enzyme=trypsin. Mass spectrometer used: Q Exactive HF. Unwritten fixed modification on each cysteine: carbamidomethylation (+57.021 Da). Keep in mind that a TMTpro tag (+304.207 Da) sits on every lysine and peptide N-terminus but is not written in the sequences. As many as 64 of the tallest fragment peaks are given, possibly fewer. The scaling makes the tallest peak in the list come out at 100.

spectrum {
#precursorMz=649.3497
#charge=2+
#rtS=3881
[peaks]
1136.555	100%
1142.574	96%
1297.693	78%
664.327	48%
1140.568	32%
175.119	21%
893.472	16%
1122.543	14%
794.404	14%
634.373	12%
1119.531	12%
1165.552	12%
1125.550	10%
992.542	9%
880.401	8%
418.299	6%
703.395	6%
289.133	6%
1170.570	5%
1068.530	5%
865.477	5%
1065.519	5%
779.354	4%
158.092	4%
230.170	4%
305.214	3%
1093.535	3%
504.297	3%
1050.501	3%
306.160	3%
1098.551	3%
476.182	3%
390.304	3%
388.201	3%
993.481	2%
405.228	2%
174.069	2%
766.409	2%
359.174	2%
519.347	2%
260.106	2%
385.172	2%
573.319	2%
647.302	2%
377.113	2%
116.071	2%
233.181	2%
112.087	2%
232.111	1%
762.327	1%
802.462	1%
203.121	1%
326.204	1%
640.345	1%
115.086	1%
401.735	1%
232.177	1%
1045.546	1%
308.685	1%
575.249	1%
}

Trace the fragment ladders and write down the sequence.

The precursor has m/z 649.3497 and charge 2+, which gives a neutral mass of 1296.685 Da.

Take water plus a proton (19.018) as the start and read the y series from the C-terminus:
y1 175.119: +156.101 = R
y2 306.160: +131.041 = M
y3 405.228: +99.068 = V
y4 504.297: +99.069 = V
y5 664.327: +160.030 = C(+57.02)
y6 779.354: +115.027 = D
y7 880.401: +101.047 = T
MH+ - last y ion: 417.29 = L/I with the terminal +304.21

b series, N-terminal residue first, counted from a proton (1.007):
b1 418.299: +417.292 = L/I with the terminal +304.21
b2 519.347: +101.048 = T
b3 634.373: +115.026 = D
b4 794.404: +160.031 = C(+57.02)
b5 893.472: +99.068 = V
b6 992.542: +99.070 = V
(MH+ - H2O) less the final b ion: 287.14 = a mass that would fit M + R, or T + W

The matched peptide is LTDCVVMR, calculated mass 1296.685 Da. The ladders do not distinguish L from I.

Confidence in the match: very high, 99%
Fragment annotation: 112.087 (imm(R-NH3)) | 158.092 (y1-NH3) | 175.119 (y1) | 289.133 (y2-NH3) | 305.214 (whole tag) | 306.160 (y2) | 359.174 (int(CVV)) | 377.113 (int(TDC)) | 388.201 (y3-NH3) | 390.304 (a1) | 405.228 (y3) | 418.299 (b1) | 476.182 (int(TDCV)) | 504.297 (y4) | 519.347 (b2) | 634.373 (b3) | 640.345 (prec-H2O^2) | 647.302 (y5-NH3) | 664.327 (y5) | 762.327 (y6-NH3) | 766.409 (a4) | 779.354 (y6) | 794.404 (b4) | 865.477 (a5) | 880.401 (y7) | 893.472 (b5) | 992.542 (b6) | 1297.693 (prec)